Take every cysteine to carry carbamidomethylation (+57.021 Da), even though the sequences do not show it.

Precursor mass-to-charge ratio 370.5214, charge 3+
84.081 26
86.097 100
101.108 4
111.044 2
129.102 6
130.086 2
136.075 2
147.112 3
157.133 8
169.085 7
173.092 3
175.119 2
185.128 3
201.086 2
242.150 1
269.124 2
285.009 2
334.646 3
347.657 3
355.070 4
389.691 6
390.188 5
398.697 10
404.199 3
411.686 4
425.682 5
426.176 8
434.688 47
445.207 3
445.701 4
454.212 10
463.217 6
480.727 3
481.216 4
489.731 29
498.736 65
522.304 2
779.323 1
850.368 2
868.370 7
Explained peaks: nothing assigned
Peptide candidates: no reliable match

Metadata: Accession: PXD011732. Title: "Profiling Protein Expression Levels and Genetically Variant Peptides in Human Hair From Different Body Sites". Origin (species): Homo sapiens. Protein digestion was performed with trypsin. Fragmentation by HCD; spectra measured on Q Exactive.